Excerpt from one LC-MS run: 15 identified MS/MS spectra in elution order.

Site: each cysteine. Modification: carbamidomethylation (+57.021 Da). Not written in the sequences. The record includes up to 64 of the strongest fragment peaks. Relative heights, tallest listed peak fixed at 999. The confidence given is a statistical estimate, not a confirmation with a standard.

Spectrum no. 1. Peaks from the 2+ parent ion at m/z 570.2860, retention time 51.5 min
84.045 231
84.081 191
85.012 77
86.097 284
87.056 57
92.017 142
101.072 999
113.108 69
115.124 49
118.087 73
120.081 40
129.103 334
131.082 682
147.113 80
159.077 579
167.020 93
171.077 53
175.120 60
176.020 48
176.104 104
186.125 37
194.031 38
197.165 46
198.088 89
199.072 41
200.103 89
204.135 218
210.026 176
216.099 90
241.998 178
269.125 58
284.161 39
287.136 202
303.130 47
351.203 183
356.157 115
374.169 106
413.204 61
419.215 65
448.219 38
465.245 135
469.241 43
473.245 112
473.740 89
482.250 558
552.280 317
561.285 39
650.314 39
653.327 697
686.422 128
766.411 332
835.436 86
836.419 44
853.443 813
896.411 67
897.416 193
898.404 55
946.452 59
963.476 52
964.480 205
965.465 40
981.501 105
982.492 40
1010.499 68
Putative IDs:
1. SAQSLTSNFGK: 99%
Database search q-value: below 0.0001
Peak identities:
147.113 → y1
204.135 → y2
351.203 → y3
465.245 → y4
552.280 → y5
653.327 → y6
766.411 → y7
853.443 → y8
981.501 → y9
159.077 → b2
287.136 → b3
374.169 → b4
129.103 → y1-H2O
186.125 → y2-H2O
448.219 → y4-NH3
835.436 → y8-H2O
836.419 → y8-NH3
964.480 → y9-NH3
482.250 → y9-H2O(2+)
269.125 → b3-H2O
356.157 → b4-H2O
469.241 → b5-H2O
131.082 → a2
561.285 → precursor-H2O(2+)
198.088 → int. QS-H2O
200.103 → int. AQ
216.099 → int. QS
303.130 → int. TSN
84.045 → imm(Q-NH3)
84.081 → imm(K-NH3)
86.097 → imm(L/I)
87.056 → imm(N)
101.072 → imm(Q)
120.081 → imm(F)

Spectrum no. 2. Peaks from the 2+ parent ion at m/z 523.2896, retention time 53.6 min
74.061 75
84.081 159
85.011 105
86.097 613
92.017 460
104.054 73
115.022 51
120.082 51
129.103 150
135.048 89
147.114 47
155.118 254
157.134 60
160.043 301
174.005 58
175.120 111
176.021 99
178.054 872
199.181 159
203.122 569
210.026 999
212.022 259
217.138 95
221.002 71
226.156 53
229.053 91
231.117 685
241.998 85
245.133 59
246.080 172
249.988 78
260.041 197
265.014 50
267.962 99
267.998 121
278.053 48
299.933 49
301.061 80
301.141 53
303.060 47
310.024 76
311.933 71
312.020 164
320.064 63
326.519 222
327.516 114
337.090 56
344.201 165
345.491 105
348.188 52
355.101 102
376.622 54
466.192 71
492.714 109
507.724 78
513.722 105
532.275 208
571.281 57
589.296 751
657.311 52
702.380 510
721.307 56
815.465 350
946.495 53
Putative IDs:
1. VMIIGPSGSGK: 99%
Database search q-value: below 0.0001
Peak identities:
147.114 → y1
348.188 → y4
532.275 → y6
589.296 → y7
702.380 → y8
815.465 → y9
231.117 → b2
344.201 → b3
129.103 → y1-H2O
571.281 → y7-H2O
203.122 → a2
84.081 → imm(K-NH3)
86.097 → imm(L/I)
104.054 → imm(M)

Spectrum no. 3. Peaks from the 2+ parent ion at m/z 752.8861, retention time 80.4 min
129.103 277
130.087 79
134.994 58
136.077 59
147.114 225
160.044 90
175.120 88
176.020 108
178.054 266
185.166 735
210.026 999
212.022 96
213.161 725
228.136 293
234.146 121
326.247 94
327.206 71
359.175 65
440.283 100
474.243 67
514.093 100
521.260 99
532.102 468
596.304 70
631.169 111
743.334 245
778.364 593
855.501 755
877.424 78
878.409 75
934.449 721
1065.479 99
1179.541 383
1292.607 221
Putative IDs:
1. IVLNMGVGEATADSK: 99%
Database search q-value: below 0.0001
Peak identities:
147.114 → y1
234.146 → y2
521.260 → y5
778.364 → y8
877.424 → y9
934.449 → y10
1065.479 → y11
1179.541 → y12
1292.607 → y13
213.161 → b2
326.247 → b3
440.283 → b4
129.103 → y1-H2O
130.087 → y1-NH3
185.166 → a2
228.136 → int. LN
327.206 → int. VLN
359.175 → int. LNM

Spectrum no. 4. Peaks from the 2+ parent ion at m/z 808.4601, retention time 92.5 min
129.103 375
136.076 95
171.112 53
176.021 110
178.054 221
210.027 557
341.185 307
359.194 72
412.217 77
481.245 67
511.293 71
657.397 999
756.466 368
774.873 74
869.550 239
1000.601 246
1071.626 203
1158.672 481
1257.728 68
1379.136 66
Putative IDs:
1. VASTVSAMIVPGSGLVK: 99%
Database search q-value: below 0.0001
Peak identities:
657.397 → y7
756.466 → y8
869.550 → y9
1071.626 → y11
1158.672 → y12
1257.728 → y13
171.112 → b2
359.194 → b4
129.103 → y1-H2O
341.185 → b4-H2O
511.293 → int. PGSGLV

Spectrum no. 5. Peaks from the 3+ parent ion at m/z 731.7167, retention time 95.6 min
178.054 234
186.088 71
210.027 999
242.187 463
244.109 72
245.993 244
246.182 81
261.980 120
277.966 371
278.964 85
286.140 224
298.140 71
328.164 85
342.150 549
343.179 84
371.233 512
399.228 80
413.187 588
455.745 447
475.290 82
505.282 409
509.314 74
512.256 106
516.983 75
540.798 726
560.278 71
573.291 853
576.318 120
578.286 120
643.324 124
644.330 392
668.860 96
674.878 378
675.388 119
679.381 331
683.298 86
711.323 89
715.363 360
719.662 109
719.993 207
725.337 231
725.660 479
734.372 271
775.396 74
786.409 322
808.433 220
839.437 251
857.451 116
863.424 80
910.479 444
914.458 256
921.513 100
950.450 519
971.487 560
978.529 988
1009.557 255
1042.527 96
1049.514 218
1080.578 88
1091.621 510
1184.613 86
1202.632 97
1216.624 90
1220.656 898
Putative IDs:
1. WGVSAAAPVAVAAAGGAAAAPAEEK: 99%
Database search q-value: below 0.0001
Peak identities:
573.291 → y5
644.330 → y6
715.363 → y7
786.409 → y8
857.451 → y9
914.458 → y10
971.487 → y11
1042.527 → y12
1184.613 → y14
244.109 → b2
343.179 → b3
643.324 → b7
839.437 → b9
910.479 → b10
1009.557 → b11
1080.578 → b12
668.860 → y16-H2O(2+)
186.088 → int. AGG
298.140 → int. PAE
509.314 → int. PVAVAA
Probably co-isolated: LKEIGLEGFTGAVK/2 at m/z 731.42, with b2 242.187, y2 246.182, b3 371.233, y5 475.290, y7 679.381, y9 921.513, y10 978.529, y11 1091.621, y12 1220.656

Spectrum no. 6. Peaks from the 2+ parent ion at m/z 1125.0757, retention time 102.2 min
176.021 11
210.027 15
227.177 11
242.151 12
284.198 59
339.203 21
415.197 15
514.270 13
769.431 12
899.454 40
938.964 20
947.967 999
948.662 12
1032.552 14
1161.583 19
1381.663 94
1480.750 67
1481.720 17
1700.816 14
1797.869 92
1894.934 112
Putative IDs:
1. LIGAPPGYVGYEEGGTLTEAVR: 90%
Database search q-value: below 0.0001
Peak identities:
1032.552 → y10
1161.583 → y11
1381.663 → y13
1480.750 → y14
1700.816 → y16
1797.869 → y17
899.454 → y17(2+)
1894.934 → y18
947.967 → y18(2+)
227.177 → b2
284.198 → b3
769.431 → b8
938.964 → y18-H2O(2+)
242.151 → int. IGA
339.203 → int. IGAP
415.197 → int. PPGY
514.270 → int. PPGYV

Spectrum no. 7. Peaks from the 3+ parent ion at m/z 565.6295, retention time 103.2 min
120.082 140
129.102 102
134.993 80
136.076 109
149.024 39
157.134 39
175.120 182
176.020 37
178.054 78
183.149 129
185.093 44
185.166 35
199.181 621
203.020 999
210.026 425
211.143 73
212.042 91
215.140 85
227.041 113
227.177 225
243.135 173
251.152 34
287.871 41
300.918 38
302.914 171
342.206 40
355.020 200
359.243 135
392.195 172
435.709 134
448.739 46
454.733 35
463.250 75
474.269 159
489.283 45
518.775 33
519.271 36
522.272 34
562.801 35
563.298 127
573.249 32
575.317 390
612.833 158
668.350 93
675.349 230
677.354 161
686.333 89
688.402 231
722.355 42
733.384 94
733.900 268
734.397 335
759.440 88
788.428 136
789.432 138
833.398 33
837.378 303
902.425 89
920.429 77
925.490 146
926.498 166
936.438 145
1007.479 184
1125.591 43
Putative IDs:
1. DGVLHAEDVALTDIAR: 99%
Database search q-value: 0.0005
Peak identities:
175.120 → y1
359.243 → y3
474.269 → y4
575.317 → y5
688.402 → y6
759.440 → y7
522.272 → b5
722.355 → b7
837.378 → b8
936.438 → b9
1007.479 → b10
Probably co-isolated: LILEVAQHLGENTVR/3 at m/z 564.65, with b2 227.177, y4 489.283, y6 675.349, y7 788.428, y8 925.490

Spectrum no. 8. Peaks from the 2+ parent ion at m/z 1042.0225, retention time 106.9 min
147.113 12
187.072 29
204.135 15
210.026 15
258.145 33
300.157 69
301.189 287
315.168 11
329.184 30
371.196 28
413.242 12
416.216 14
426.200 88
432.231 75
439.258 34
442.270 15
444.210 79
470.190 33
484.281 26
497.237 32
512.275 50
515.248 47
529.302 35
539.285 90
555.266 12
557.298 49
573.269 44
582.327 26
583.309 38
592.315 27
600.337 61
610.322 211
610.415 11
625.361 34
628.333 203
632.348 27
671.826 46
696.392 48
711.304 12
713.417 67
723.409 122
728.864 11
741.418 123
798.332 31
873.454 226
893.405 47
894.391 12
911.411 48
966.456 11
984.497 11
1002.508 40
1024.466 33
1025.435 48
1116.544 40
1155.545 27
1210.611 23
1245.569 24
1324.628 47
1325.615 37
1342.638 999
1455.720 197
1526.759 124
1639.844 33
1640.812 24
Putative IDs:
1. SGLGELALPENEPGSSIMPGK: 99%
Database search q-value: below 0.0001
Peak identities:
147.113 → y1
204.135 → y2
301.189 → y3
432.231 → y4
632.348 → y6
873.454 → y9
1002.508 → y10
1116.544 → y11
1245.569 → y12
1342.638 → y13
671.826 → y13(2+)
1455.720 → y14
1526.759 → y15
1639.844 → y16
258.145 → b3
315.168 → b4
444.210 → b5
557.298 → b6
628.333 → b7
741.418 → b8
1210.611 → b12
984.497 → y10-H2O
1324.628 → y13-H2O
1325.615 → y13-NH3
426.200 → b5-H2O
539.285 → b6-H2O
610.322 → b7-H2O
723.409 → b8-H2O
416.216 → a5
529.302 → a6
600.337 → a7
187.072 → int. GE
300.157 → int. LGE
371.196 → int. GELA
413.242 → int. LGEL
470.190 → int. PENE
573.269 → int. PGSSIM

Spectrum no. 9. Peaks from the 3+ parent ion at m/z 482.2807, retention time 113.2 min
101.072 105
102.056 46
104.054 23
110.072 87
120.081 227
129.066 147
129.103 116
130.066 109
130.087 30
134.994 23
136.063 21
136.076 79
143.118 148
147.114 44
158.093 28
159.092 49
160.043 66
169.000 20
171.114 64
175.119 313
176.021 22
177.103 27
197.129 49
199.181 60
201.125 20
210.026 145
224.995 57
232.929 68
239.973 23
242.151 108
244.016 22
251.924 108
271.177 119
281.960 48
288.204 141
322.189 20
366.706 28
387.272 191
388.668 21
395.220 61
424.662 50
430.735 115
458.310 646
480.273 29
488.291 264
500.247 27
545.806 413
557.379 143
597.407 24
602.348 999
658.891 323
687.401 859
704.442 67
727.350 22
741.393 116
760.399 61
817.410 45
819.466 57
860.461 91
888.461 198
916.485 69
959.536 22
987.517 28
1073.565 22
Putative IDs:
1. AGLLDRDFVAVIR: 99%
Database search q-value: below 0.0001
Peak identities:
175.119 → y1
288.204 → y2
387.272 → y3
458.310 → y4
557.379 → y5
704.442 → y6
488.291 → y8(2+)
545.806 → y9(2+)
602.348 → y10(2+)
658.891 → y11(2+)
687.401 → y12(2+)
129.066 → b2
242.151 → b3
741.393 → b7
888.461 → b8
158.093 → y1-NH3
271.177 → y2-NH3
101.072 → a2
860.461 → a8
143.118 → int. GL-CO
171.114 → int. GL
500.247 → int. LDRD
120.081 → imm(F)

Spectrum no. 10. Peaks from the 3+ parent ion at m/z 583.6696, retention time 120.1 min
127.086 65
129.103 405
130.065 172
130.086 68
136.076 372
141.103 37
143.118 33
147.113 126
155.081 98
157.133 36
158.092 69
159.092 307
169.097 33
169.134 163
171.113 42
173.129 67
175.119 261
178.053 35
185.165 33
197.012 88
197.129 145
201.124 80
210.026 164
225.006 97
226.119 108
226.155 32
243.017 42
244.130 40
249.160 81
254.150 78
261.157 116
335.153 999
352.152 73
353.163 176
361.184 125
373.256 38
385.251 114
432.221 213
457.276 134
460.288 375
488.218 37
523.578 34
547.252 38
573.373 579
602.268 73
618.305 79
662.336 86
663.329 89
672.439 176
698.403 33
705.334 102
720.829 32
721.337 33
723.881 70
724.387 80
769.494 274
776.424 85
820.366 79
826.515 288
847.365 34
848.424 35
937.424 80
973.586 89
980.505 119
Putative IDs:
1. IYKEEIFGPVLSVVR: 99%
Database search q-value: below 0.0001
Peak identities:
175.119 → y1
373.256 → y3
460.288 → y4
573.373 → y5
672.439 → y6
769.494 → y7
385.251 → y7(2+)
826.515 → y8
973.586 → y9
663.329 → b5
776.424 → b6
980.505 → b8
158.092 → y1-NH3
249.160 → a2
254.150 → int. GPV
136.076 → imm(Y)

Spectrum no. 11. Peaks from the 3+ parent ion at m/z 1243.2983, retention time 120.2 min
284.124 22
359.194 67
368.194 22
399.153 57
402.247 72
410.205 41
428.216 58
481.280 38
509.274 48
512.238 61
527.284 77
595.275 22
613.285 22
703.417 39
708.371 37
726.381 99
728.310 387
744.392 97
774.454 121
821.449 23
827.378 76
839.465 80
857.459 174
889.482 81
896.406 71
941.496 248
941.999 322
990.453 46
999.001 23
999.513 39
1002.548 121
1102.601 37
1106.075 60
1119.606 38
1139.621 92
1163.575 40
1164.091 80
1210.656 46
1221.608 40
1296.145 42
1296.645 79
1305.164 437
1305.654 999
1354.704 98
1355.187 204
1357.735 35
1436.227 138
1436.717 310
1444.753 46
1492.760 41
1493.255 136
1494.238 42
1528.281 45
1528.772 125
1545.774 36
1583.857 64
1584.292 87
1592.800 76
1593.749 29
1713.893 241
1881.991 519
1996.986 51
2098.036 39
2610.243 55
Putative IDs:
1. GSITSVQAIYVPADDLTDPAPATSFAHLDATTVLNR: 99%
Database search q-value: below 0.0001
Peak identities:
402.247 → y3
703.417 → y6
774.454 → y7
889.482 → y8
1002.548 → y9
1139.621 → y10
1210.656 → y11
1357.735 → y12
1444.753 → y13
1545.774 → y14
1713.893 → y16
1881.991 → y18
941.496 → y18(2+)
1996.986 → y19
999.001 → y19(2+)
2098.036 → y20
1106.075 → y21(2+)
1163.575 → y22(2+)
1305.164 → y25(2+)
1354.704 → y26(2+)
1436.227 → y27(2+)
1492.760 → y28(2+)
1528.281 → y29(2+)
359.194 → b4
744.392 → b8
857.459 → b9
1119.606 → b11
1528.772 → y14-NH3
1296.145 → y25-H2O(2+)
1296.645 → y25-NH3(2+)
428.216 → b5-H2O
527.284 → b6-H2O
726.381 → b8-H2O
839.465 → b9-H2O
284.124 → int. PAD
399.153 → int. PADD
512.238 → int. PADDL
613.285 → int. PADDLT
941.999 → y18(2+) isotope
1305.654 → y25(2+) isotope
1436.717 → y27(2+) isotope
1493.255 → y28(2+) isotope

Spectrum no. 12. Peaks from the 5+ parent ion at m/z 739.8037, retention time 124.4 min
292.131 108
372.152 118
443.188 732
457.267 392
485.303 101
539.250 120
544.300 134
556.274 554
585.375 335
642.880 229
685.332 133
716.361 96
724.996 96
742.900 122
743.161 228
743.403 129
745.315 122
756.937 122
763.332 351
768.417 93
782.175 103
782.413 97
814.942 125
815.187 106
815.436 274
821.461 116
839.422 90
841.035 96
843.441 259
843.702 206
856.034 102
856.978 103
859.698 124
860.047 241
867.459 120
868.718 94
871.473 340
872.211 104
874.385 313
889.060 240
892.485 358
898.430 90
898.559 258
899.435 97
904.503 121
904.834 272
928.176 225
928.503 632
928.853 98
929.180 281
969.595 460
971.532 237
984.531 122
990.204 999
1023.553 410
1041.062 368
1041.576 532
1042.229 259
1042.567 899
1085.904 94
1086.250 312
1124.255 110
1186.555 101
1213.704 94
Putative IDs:
1. IVLNMGVGEATADSKKPTVAAEDLAMIAGQKPVITR: 90%
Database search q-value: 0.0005
Peak identities:
585.375 → y5
898.559 → y8
969.595 → y9
485.303 → y9(2+)
1213.704 → y11
642.880 → y12(2+)
756.937 → y14(2+)
821.461 → y15(2+)
856.978 → y16(2+)
892.485 → y17(2+)
1041.062 → y20(2+)
904.503 → y26(3+)
928.176 → y27(3+)
990.204 → y29(3+)
1042.229 → y31(3+)
1085.904 → y32(3+)
984.531 → b10
904.834 → y26(3+) isotope
928.503 → y27(3+) isotope
1042.567 → y31(3+) isotope

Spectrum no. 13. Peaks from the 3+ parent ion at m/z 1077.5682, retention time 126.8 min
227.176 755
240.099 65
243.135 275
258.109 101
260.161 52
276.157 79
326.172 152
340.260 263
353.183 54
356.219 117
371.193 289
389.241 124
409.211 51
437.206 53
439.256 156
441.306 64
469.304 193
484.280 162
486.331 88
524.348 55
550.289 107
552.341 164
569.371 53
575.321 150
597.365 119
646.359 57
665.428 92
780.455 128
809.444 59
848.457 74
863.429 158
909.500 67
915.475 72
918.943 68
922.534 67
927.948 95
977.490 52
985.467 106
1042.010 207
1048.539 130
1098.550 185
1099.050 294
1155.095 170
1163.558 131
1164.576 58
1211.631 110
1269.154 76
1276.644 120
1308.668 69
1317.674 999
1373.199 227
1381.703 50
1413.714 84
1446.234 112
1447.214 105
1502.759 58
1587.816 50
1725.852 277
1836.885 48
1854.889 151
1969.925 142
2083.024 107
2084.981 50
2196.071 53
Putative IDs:
1. LLLEQPDLLLLDEPTNHLDAETTAWLEK: 99%
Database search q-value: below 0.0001
Peak identities:
276.157 → y2
389.241 → y3
575.321 → y4
646.359 → y5
848.457 → y7
977.490 → y8
1048.539 → y9
1163.558 → y10
1276.644 → y11
1413.714 → y12
1725.852 → y15
863.429 → y15(2+)
1854.889 → y16
927.948 → y16(2+)
1969.925 → y17
985.467 → y17(2+)
2083.024 → y18
1042.010 → y18(2+)
2196.071 → y19
1098.550 → y19(2+)
1155.095 → y20(2+)
1211.631 → y21(2+)
1269.154 → y22(2+)
1317.674 → y23(2+)
1381.703 → y24(2+)
1446.234 → y25(2+)
1502.759 → y26(2+)
227.176 → b2
340.260 → b3
469.304 → b4
597.365 → b5
809.444 → b7
922.534 → b8
1836.885 → y16-H2O
918.943 → y16-H2O(2+)
1308.668 → y23-H2O(2+)
1373.199 → y24-NH3(2+)
441.306 → a4
569.371 → a5
240.099 → int. EQ-H2O
243.135 → int. LE
258.109 → int. EQ
326.172 → int. PDL
353.183 → int. LEQ-H2O
356.219 → int. LLE
371.193 → int. LEQ
439.256 → int. PDLL
484.280 → int. LLEQ
552.341 → int. PDLLL
665.428 → int. PDLLLL
1099.050 → y19(2+) isotope

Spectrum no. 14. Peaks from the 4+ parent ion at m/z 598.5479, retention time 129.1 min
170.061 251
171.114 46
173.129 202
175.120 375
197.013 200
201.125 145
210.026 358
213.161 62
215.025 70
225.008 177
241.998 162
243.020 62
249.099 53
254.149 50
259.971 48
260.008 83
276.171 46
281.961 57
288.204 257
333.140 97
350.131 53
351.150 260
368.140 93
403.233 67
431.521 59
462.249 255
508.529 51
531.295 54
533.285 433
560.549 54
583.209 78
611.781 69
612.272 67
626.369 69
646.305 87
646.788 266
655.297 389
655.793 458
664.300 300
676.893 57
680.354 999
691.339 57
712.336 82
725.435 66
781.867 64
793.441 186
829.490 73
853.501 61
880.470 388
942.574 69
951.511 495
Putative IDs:
1. QHQKGEETSTNSIASIFAWTR: 90%
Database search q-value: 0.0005
Peak identities:
175.120 → y1
276.171 → y2
462.249 → y3
533.285 → y4
680.354 → y5
793.441 → y6
880.470 → y7
951.511 → y8
664.300 → b12(2+)
249.099 → b2-NH3
611.781 → b11-H2O(2+)
612.272 → b11-NH3(2+)
655.297 → b12-H2O(2+)
655.793 → b12-NH3(2+)
712.336 → b13-NH3(2+)
173.129 → int. SI-CO
201.125 → int. SI

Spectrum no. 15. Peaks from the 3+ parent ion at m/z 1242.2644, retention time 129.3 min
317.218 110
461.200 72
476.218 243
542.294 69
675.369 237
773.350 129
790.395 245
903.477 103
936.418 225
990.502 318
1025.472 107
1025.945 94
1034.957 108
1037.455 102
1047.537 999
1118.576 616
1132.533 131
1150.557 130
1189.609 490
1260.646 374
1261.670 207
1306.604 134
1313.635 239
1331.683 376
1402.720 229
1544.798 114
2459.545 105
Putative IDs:
1. AAGFEPEAYTLYSYAAM[+15.9949]QSIAAAAAAAGSIDTQEVAK: 90%
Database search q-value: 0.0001
Peak identities:
317.218 → y3
675.369 → y6
790.395 → y7
903.477 → y8
990.502 → y9
1047.537 → y10
1118.576 → y11
1189.609 → y12
1260.646 → y13
1331.683 → y14
1402.720 → y15
1544.798 → y17
476.218 → b5
773.350 → b8
936.418 → b9
1037.455 → b10
1150.557 → b11
1132.533 → b11-H2O

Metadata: Peptides were produced with trypsin as the protease. Acquisition was done on Q Exactive.